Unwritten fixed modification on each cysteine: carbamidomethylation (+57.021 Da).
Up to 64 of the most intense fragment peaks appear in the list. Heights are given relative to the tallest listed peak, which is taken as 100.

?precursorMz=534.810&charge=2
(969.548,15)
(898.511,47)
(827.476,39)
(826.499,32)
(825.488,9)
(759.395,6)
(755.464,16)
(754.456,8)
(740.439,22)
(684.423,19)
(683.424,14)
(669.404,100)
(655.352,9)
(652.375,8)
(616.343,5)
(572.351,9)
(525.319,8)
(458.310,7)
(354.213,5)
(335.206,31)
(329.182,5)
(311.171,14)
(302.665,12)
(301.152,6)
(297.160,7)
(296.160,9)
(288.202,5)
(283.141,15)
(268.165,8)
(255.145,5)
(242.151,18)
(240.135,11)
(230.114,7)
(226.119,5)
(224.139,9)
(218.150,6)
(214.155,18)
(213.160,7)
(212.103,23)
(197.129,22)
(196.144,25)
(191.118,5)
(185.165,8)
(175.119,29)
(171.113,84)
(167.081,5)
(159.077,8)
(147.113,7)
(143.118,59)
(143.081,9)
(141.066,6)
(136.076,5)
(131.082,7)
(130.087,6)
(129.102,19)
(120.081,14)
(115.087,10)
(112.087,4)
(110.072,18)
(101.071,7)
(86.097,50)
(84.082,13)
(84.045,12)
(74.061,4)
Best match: VAASAPNGILR (secure)
Chemical formula: C46H81N15O14
Theoretical neutral mass: 1067.6087 Da
Matched intensity: 64%
Bonds covered: 9 of 10
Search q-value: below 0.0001
Protein: Clathrin heavy chain (EmuJ_000122200, A0A087VZ25)
Protein positions: 383-393
Species: Echinococcus multilocularis
Fragment matches: y1 175.119; y2 288.202; y4 458.310; y5 572.351; y6 669.404; y6++ 335.206; y7 740.439; y8 827.476; y9 898.511; y10 969.548; b2 171.113; b3 242.151; b4 329.182; y6-NH3 652.375; b3-H2O 224.139; b4-H2O 311.171; a2 143.118; a3 214.155; int(AA-CO) 115.087; int(AS-CO) 131.082; int(AS-H2O) 141.066; int(AA) 143.081; int(AS) 159.077; int(PN) 212.103; int(AAS) 230.114; int(APN) 283.141; int(AASA) 301.152; imm(L/I) 86.097; imm(R-NH3) 112.087

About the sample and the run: The sample material stems from Echinococcus multilocularis. Digest: trypsin. Fragmentation was carried out by HCD.